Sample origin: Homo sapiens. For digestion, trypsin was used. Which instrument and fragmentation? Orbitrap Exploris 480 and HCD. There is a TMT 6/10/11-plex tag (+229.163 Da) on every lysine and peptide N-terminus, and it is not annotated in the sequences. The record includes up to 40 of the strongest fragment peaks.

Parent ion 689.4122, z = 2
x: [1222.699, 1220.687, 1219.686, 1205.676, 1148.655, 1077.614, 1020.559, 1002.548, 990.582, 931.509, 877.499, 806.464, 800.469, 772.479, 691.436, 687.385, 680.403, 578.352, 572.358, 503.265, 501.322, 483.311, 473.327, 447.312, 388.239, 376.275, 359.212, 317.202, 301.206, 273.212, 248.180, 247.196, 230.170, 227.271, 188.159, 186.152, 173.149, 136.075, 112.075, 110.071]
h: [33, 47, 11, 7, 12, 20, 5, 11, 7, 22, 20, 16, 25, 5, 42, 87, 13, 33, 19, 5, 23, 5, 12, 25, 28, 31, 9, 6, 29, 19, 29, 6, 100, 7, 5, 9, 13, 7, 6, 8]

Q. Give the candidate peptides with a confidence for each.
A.
- ASLADIMAK	near certain, 99%

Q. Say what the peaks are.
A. y1 (376.275), y2 (447.312), y3 (578.352), y4 (691.436), y5 (806.464), y6 (877.499), y7 (990.582), y8 (1077.614), b1 (301.206), b2 (388.239), b3 (501.322), b4 (572.358), b5 (687.385), b6 (800.469), b7 (931.509), b8 (1002.548), b3-H2O (483.311), a1 (273.212), a3 (473.327), a6 (772.479), parent-H2O^2+ (680.403), whole tag (230.170)